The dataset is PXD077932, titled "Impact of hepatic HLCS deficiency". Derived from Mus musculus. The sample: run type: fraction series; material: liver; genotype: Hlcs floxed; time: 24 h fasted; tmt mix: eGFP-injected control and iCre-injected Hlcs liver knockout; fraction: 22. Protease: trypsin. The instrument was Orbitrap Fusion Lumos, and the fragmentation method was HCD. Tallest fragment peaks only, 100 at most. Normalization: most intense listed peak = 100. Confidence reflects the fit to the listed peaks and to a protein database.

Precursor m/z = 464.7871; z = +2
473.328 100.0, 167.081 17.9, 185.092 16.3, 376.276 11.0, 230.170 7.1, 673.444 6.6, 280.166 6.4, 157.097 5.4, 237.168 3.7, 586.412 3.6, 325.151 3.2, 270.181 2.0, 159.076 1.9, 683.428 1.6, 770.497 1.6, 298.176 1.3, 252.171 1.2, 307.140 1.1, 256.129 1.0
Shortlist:
1) SAPSIPK(+229.16) 0.99
Modified residues: a TMT 6/10/11-plex tag on K7
Elemental formula: C39[13C]4H74N9[15N]O12
Species: Mus musculus
Neutral mass: 927.560 Da
Explained peaks: 157.097 -> internal PS-CO | 159.076 -> b2+ | 167.081 -> internal PS-H2O | 185.092 -> internal PS | 230.170 -> whole tag | 256.129 -> b3+ | 280.166 -> internal PSI-H2O | 298.176 -> internal PSI | 325.151 -> b4-H2O+ | 376.276 -> y1+ | 473.328 -> y2+ | 586.412 -> y3+ | 673.444 -> y4+ | 770.497 -> y5+